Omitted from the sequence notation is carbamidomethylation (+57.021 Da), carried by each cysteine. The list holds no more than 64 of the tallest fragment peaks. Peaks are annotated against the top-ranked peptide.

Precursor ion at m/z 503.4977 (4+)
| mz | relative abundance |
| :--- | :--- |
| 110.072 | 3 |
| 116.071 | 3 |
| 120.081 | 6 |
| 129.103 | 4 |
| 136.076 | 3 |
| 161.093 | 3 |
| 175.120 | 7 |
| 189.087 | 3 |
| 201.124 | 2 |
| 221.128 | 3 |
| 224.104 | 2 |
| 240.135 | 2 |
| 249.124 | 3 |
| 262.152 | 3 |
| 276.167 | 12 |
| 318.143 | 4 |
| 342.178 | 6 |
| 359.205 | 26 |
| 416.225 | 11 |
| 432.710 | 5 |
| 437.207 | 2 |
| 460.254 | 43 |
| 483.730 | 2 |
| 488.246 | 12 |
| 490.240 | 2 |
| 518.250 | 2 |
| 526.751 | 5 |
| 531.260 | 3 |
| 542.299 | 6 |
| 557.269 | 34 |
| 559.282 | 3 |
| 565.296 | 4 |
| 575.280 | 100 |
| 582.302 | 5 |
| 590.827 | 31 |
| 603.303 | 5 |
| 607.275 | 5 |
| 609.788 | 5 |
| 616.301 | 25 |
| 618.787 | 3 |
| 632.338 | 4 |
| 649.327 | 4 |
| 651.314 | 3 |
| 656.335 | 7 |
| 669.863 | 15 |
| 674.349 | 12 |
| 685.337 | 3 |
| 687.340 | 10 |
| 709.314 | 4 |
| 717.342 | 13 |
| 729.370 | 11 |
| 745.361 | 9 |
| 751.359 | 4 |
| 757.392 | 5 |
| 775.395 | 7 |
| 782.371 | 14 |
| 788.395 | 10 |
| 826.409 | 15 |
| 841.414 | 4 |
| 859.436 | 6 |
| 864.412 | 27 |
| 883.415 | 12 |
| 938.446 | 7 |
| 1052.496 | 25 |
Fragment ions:
110.072	Imm-H
120.081	Imm-F
161.093	a2+
175.120	y1+
189.087	b2+
201.124	int(TV)
221.128	int(TF-CO)
249.124	int(TF)
262.152	y2+
318.143	b3-H2O+
342.178	y3-NH3+
359.205	y3+
437.207	b4+
460.254	y4+
526.751	b11++
557.269	y5-H2O+
559.282	y17+++
575.280	y5+
609.788	b13-H2O++
618.787	b13++
656.335	y6-H2O+
674.349	y6+
757.392	y7-H2O+
775.395	y7+
938.446	b9+
1052.496	b11+
Candidates, best first:
* STFTGVHAHGGPSTVDTPSR | confident, 99%
Modifications: none
Molecular formula: C85H131N27O30
Mass error: +3.1 ppm
Share of listed intensity explained: 51%
Bonds covered: 12 of 19
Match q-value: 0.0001
Taxon: Toxoplasma gondii
Measured neutral mass: 2009.962 Da

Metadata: The study's record names Homo sapiens and Toxoplasma gondii RH. Sample details: strain: RH AP2XII-1 mAID / AP2XI-2 mAID; material: infected human foreskin fibroblast cells; genotype: AP2XII-1 and AP2XI-2 conditional double knockdown (auxin-inducible degron); treatment: indole-3-acetic acid (AP2 depletion); time: 48 h; medium: DMEM with 10% fetal bovine serum. Digest: trypsin. Mass spectrometer: Q Exactive HF.